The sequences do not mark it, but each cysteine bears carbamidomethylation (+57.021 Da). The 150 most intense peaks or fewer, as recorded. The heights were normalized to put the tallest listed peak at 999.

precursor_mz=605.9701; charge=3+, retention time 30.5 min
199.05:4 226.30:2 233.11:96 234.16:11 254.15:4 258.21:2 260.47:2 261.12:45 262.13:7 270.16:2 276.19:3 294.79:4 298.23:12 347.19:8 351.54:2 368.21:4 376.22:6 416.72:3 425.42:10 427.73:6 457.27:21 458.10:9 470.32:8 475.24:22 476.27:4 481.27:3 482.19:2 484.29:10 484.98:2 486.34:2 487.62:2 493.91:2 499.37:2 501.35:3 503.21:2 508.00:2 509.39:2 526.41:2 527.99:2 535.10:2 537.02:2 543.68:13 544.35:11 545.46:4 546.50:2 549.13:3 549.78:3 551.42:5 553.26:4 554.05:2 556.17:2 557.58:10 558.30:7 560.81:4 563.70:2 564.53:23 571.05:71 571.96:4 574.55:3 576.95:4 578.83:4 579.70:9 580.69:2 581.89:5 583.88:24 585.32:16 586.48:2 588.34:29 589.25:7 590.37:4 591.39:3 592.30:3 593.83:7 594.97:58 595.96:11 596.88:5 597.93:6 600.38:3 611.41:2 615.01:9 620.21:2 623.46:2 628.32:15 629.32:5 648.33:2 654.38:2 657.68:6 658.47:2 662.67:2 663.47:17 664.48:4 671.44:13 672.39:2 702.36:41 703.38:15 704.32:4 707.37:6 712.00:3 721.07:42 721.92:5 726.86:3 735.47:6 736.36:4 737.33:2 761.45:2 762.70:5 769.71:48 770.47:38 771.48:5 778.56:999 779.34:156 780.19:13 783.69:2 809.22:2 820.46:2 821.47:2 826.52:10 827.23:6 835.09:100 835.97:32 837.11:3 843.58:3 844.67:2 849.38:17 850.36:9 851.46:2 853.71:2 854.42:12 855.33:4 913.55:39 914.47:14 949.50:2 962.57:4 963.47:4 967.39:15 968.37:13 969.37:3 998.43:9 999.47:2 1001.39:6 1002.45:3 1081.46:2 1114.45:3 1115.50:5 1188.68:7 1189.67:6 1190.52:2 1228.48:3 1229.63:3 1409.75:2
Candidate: FIDDHPELFNIQAEK (almost certain, 99%)
Molecular formula: C83H122N20O26; Precursor error: +2.5 ppm; Explained intensity: 58%; Measured neutral mass: 1814.888 Da
Ion assignments: 233.11 is a2; 261.12 is b2; 457.27 is y4-H2O; 475.24 is y4; 476.27 is y4 isotope; 588.34 is y5; 589.25 is y5 isotope; 594.97 is y10^2; 702.36 is y6; 703.38 is y6 isotope; 721.07 is y12^2; 778.56 is y13^2; 835.09 is y14^2

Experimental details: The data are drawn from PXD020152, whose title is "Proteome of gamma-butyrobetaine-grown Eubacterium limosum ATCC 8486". This sample is of Eubacterium limosum origin. The protease here was trypsin. The measurements were made on Orbitrap Fusion. Fragments were measured at unit resolution, so match them within 0.5 m/z.